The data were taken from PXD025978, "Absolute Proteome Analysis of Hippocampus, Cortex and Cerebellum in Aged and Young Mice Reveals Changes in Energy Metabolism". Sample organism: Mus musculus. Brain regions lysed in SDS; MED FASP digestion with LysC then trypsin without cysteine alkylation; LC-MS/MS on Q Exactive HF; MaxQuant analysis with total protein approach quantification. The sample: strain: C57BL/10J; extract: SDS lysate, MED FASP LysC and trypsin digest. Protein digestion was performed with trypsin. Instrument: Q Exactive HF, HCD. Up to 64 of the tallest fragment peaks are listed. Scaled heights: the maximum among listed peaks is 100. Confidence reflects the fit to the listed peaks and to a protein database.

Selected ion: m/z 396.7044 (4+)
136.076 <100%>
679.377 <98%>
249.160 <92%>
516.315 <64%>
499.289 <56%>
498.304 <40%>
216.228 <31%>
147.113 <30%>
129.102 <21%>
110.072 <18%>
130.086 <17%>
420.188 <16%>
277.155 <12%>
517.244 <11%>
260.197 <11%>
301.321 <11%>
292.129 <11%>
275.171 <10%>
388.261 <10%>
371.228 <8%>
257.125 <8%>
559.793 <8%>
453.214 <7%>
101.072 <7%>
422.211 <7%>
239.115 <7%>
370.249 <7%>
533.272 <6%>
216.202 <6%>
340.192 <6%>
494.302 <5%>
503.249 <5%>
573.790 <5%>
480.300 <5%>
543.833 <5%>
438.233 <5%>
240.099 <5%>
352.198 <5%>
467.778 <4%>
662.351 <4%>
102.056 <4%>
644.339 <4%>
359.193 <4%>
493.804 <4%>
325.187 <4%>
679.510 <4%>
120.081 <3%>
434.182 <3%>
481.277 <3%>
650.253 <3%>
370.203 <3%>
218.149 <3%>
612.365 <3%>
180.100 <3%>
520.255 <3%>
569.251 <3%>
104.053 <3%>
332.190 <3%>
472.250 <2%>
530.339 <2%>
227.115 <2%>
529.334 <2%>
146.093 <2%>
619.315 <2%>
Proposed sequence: SRSCSEVRQIYGAK
Confidence: very high
PTMs: none
Calculated mass: 1582.7886 Da
Explained intensity: 42%
Bond coverage: 8 of 13
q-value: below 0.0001
Taxon: Mus musculus
Residues the ladder does not order: S1-C4, S5-E6, V7-R8
Marked peaks: [(101.072, "Imm-Q"), (102.056, "Imm-E"), (129.102, "y1-H2O"), (130.086, "y1-NH3"), (136.076, "Imm-Y"), (147.113, "y1"), (218.149, "y2"), (227.115, "b2-NH3"), (275.171, "y3"), (292.129, "int(YGA)"), (340.192, "y6++"), (434.182, "b4"), (438.233, "y4"), (453.214, "b8++"), (467.778, "y8++"), (472.250, "int(SEVR)"), (517.244, "b9++"), (573.790, "b10++"), (650.253, "b6"), (662.351, "y6-NH3"), (679.377, "y6")]